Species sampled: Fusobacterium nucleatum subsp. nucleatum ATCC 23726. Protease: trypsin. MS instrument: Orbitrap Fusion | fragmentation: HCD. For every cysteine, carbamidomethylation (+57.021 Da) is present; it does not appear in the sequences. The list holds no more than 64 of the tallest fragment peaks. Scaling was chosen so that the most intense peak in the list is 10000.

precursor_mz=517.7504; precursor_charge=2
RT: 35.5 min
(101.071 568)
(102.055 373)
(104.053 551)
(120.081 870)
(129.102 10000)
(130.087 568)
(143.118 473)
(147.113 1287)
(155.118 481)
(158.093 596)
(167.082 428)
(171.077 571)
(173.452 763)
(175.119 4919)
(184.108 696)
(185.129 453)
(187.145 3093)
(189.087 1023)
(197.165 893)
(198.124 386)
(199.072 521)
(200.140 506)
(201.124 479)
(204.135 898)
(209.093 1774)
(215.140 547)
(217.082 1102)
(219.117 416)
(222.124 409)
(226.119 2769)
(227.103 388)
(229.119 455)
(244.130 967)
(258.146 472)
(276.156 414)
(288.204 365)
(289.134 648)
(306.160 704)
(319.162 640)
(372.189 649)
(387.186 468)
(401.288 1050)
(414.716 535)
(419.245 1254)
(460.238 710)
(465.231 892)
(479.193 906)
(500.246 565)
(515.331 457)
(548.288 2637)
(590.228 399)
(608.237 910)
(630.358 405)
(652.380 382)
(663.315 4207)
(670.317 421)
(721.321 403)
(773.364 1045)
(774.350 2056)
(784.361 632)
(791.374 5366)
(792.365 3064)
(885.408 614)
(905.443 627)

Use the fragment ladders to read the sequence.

The uncharged mass of the precursor at m/z 517.7504 (2+) is 1033.486 Da.

The y-ion series, read from the C-terminus, with a start of 19.018 (water plus a proton):
y1 175.119: +156.101 = R
y2 306.160: +131.041 = M
y3 419.245: +113.085 = L/I
y4 548.288: +129.043 = E
y5 663.315: +115.027 = D
y6 791.374: +128.059 = Q
MH+ - last y ion: 243.12 = a gap that may be D + K, or G + W, or R + S (this step gives no order)

Stepping through the b ions from the N-terminus, beginning from a proton (1.007):
b2 244.130: +243.123 = a gap that may be D + K, or R + S (this step gives no order)
b3 372.189: +128.059 = Q

What the steps support is (243.123 Da)QDELMR; they leave the rest open. Mass does not tell L from I, so L stands for either.

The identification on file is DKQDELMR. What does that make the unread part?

DK accounts for the 243.123 gap (calc. 243.122).
The peptide's calculated mass is 1033.486 Da.

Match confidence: 99%
Assigned peaks: Q immonium = 101.071, E immonium = 102.055, M immonium = 104.053, y1-NH3 = 158.093, y1 = 175.119, b2-H2O = 226.119, b2-NH3 = 227.103, b2 = 244.130, y2-NH3 = 289.134, y2 = 306.160, b3 = 372.189, y6-H2O++ = 387.186, y3 = 419.245, y7++ = 460.238, y4 = 548.288, y5 = 663.315, y6-H2O = 773.364, y6-NH3 = 774.350, y6 = 791.374
Likely co-fragmented peptide: KIAIECDGK (2+, m/z 517.27): y1 = 147.113, y2 = 204.135, y3 = 319.162, y4 = 479.193, y5 = 608.237, y6 = 721.321, y8 = 905.443